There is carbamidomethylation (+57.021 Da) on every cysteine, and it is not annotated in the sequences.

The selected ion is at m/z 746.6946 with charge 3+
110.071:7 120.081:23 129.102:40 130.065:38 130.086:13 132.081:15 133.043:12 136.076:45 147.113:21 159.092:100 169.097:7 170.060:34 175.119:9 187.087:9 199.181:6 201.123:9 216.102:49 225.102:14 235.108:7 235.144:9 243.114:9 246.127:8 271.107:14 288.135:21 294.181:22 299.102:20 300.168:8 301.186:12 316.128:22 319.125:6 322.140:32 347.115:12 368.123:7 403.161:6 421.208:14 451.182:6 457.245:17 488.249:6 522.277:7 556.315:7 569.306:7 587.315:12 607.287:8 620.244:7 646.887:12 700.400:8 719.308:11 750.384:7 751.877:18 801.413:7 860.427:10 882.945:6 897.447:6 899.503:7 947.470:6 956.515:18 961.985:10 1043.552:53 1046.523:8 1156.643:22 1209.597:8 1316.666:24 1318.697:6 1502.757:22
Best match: WESAYVWCISGTNKVYFK
ID confidence: 99%
Modifications: only the fixed ones; Elemental formula: C106H148N24O28S; Error: +0.2 ppm; Bond coverage: 14 of 17; Order not fixed by the main ion series: W1-E2, T12-K14
Assigned peaks: 159.092 -> W immonium, 1043.552 -> y9, 136.076 -> Y immonium, 129.102 -> y1-H2O, 322.140 -> internal SAY, 1316.666 -> y11, 120.081 -> F immonium, 1502.757 -> y12, 1156.643 -> y10, 294.181 -> y2, 316.128 -> b2, 288.135 -> a2, 147.113 -> y1, 751.877 -> y12^2, 956.515 -> y8, 457.245 -> y3, 421.208 -> internal SAYV, 130.086 -> y1-NH3, 133.043 -> C(cam) immonium, 961.985 -> y16^2, 201.123 -> internal IS, 522.277 -> y9^2, 801.413 -> y13^2, 556.315 -> y4, 235.108 -> internal AY, 899.503 -> y7, 403.161 -> b3, 882.945 -> y14^2, 451.182 -> internal ESAY

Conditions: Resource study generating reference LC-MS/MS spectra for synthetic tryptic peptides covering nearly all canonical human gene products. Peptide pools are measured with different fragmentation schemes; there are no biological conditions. Experimental condition: run type: standard. The fragments were produced by HCD. Sample: chemically synthesised peptides.